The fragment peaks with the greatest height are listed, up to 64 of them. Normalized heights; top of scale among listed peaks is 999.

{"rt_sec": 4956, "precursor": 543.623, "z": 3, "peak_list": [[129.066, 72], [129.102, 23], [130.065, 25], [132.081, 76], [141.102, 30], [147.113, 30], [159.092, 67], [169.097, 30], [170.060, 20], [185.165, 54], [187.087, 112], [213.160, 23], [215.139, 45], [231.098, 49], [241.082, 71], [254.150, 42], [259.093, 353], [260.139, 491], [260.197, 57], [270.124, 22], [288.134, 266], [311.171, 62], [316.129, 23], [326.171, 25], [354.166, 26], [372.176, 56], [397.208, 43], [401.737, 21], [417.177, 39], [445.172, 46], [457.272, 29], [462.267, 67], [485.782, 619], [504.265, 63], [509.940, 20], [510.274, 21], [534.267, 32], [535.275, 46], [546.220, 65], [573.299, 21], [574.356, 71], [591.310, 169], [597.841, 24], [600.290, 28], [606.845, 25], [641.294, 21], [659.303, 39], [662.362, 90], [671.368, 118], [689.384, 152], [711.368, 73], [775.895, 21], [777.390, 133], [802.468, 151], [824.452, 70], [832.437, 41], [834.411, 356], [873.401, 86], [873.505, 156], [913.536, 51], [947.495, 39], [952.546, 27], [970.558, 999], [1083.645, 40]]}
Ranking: {"TWEEIPALDK[Carbamidomethyl]ELK": "55%", "TWEEIPALDKE[Carbamidomethyl]LK": "20%"}
The peaks do not settle the modification site.
Ion assignments, taking the likeliest candidate:
- 129.10: y1-H2O
- 141.10: internal PA-CO
- 147.11: y1
- 159.09: immonium W
- 169.10: internal PA
- 231.10: internal EE-CO
- 241.08: internal EE-H2O
- 259.09: internal EE
- 260.14: a2
- 260.20: y2
- 270.12: b2-H2O
- 288.13: b2
- 316.13: internal WE
- 354.17: internal EEI-H2O
- 372.18: internal EEI
- 397.21: internal PALD
- 401.74: y6++
- 417.18: b3
- 445.17: internal WEE
- 485.78: y8++
- 509.94: y12+++
- 510.27: y12+++ isotope
- 546.22: b4
- 574.36: y4
- 597.84: y10-H2O++
- 606.85: y10++
- 641.29: b5-H2O
- 659.30: b5
- 662.36: y11-H2O++
- 671.37: y11++
- 689.38: y5
- 711.37: internal PALDK[Carbamidomethyl]E
- 802.47: y6
- 873.51: y7
- 952.55: y8-H2O
- 970.56: y8
- 1083.65: y9

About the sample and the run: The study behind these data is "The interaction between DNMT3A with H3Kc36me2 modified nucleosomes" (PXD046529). Sample origin: Homo sapiens. DNMT3A1(1-427):H3Kc36me2 nucleosome complex cross-linked with EDC/sulfo-NHS, high-MW SDS-PAGE bands excised, trypsin digested, StageTip desalted; EASY-Spray 50 cm C18 nanoLC, Orbitrap Fusion Lumos, DDA, HCD, high/high acquisition. Sample details: material: recombinant DNMT3A1 (1-427) in complex with H3Kc36me2 nucleosomes; treatment: EDC/sulfo-NHS cross-linking; extract: gel bands above DNMT3A1 1-427, tryptic digest. The protease used was trypsin. MS used: Orbitrap Fusion Lumos.